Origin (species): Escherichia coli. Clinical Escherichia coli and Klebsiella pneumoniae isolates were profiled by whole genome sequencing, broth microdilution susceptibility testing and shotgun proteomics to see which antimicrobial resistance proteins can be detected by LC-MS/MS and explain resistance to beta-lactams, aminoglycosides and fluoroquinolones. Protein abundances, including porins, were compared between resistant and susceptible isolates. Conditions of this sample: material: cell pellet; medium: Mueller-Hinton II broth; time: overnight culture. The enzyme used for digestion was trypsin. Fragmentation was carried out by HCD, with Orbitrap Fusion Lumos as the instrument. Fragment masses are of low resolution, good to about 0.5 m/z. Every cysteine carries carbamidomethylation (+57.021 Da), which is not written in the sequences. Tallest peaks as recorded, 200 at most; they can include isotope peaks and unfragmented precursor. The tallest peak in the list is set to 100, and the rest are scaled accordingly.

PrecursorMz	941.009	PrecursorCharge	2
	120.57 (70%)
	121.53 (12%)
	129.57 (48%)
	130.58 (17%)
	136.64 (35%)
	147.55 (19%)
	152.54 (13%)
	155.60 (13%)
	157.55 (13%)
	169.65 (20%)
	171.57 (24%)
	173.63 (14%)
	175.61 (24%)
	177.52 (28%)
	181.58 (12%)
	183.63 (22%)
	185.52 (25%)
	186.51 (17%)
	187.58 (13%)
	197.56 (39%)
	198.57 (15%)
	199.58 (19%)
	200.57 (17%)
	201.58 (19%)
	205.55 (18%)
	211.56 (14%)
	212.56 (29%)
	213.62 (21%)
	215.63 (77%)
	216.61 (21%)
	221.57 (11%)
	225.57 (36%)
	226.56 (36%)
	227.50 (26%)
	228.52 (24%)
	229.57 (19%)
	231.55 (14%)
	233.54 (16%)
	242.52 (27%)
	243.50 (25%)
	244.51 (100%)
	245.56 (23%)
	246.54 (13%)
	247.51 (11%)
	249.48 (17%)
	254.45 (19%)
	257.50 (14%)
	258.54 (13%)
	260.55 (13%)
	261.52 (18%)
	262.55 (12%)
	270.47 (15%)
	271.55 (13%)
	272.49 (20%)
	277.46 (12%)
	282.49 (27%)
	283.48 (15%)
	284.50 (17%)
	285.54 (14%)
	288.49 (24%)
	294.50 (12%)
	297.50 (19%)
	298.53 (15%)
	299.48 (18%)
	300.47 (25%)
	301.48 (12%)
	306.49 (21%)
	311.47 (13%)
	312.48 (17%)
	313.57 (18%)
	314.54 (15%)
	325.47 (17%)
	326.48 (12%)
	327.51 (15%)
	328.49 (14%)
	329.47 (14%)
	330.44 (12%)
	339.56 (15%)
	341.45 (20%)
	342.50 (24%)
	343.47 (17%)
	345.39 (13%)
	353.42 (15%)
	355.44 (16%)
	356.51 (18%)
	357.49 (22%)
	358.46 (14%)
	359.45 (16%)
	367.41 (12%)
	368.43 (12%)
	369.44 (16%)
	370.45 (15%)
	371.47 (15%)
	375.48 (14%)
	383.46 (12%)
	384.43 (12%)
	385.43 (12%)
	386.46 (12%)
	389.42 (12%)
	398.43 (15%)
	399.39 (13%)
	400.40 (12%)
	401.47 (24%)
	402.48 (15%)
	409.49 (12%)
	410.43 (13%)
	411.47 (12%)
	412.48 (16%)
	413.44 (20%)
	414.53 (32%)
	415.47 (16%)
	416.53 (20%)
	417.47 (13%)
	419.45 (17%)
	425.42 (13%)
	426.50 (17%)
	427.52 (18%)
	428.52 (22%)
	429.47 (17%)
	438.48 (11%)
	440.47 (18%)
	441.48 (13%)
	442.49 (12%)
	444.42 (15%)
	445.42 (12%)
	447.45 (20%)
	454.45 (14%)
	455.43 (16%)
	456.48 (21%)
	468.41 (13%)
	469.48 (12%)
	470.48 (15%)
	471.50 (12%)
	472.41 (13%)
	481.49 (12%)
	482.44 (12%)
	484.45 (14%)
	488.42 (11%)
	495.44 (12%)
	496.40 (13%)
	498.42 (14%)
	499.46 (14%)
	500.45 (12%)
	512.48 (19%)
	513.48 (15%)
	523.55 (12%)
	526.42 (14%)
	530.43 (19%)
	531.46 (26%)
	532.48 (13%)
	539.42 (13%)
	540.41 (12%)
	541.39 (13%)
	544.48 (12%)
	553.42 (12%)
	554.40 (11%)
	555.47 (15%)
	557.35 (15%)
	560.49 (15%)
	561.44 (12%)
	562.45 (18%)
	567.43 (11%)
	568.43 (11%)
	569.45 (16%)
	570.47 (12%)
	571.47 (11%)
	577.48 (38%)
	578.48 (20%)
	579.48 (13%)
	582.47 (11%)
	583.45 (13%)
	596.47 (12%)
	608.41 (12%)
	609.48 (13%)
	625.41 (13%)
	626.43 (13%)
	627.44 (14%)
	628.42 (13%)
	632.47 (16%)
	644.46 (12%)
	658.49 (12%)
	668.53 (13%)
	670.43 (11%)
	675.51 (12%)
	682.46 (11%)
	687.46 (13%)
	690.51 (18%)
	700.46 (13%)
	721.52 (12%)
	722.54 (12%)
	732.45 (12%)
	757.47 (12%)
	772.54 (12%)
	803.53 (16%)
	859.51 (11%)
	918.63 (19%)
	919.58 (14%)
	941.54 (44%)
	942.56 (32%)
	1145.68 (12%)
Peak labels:
* 244.51 = y2 +PK
* 357.49 = y3 +L
* 414.53 = y4 +G
* 577.48 = y5 +Y
* 300.47 = b3 +EIG
* 447.45 = b4 +F
* 226.56 = y2-18
* 225.57 = b2-18
* 282.49 = b3-18
* 215.63 = a2
* 272.49 = a3
* 120.57 = imm. F
Peptide candidates:
1. EIGFTSTNIDLIYGLPK (confident)
Modified residues: none | Formula: C87H137N19O27 | Monoisotopic mass: 1879.9931 Da | Cleavages seen: 6 of 16 | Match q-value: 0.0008 | Protein match: Oxygen-independent coproporphyrinogen III oxidase (hemN, P32131) | Residues: 200-216 | Neutral mass: 1880.003 Da | Residues whose order the peaks leave open: E1-G3, T5-I12, P16-K17